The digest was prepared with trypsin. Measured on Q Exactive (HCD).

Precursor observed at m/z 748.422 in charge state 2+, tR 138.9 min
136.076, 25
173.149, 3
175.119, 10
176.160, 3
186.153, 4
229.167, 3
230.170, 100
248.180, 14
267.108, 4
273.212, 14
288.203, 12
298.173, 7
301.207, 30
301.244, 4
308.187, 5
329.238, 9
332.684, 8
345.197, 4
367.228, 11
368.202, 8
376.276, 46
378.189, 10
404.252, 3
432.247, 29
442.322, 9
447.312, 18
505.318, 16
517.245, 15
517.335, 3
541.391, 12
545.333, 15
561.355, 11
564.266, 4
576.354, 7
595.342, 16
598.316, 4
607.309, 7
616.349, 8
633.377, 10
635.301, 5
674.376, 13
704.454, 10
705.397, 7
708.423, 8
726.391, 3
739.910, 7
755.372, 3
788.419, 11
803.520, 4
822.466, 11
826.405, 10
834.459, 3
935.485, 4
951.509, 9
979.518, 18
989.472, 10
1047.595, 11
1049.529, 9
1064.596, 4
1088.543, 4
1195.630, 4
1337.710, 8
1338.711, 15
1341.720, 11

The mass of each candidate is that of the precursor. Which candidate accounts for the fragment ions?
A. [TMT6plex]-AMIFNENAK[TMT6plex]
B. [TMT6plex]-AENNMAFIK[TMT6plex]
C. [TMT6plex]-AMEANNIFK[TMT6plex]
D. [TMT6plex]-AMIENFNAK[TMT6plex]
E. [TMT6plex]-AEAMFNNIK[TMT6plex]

Which one? D, [TMT6plex]-AMIENFNAK[TMT6plex]. Tally of matched b and y ions: 12 for A, 4 for B, 6 for C, 16 for D and 4 for E.

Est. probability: 0.99
Matched peaks: cleaved tag (230.170), a_1 (273.212), b_1 (301.207), y_1 (376.276), a_2 (404.252), b_2 (432.247), y_2 (447.312), a_3 (517.335), b_3 (545.333), y_3 (561.355), y_8++ (598.316), b_4 (674.376), y_4 (708.423), parent-NH3++ (739.910), b_5 (788.419), y_5 (822.466), b_6 (935.485), y_6 (951.509), b_7 (1049.529), y_7 (1064.596), y_8 (1195.630)